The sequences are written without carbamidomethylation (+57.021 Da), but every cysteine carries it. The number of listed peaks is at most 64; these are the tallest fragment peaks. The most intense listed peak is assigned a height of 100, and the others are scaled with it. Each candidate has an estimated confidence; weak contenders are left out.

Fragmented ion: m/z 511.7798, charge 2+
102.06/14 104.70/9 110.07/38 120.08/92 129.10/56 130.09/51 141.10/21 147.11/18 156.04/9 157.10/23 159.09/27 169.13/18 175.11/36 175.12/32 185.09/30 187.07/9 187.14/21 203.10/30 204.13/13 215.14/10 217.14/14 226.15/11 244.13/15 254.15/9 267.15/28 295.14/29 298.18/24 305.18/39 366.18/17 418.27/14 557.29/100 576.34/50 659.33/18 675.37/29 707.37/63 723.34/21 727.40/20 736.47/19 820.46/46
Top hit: TTLMGTITGK [0.80] or TTLMSAITGK [0.20]
Fragment ions for the leading candidate: 147.11 y1 | 204.13 y2 | 305.18 y3 | 418.27 y4 | 576.34 y6 | 707.37 y7 | 820.46 y8 | 203.10 b2 | 129.10 y1-H2O | 130.09 y1-NH3 | 185.09 b2-H2O | 298.18 b3-H2O | 175.11 a2

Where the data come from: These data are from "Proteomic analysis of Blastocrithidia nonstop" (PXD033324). Protease for the digest: trypsin. Fragmentation by HCD; spectra measured on LTQ Orbitrap Elite.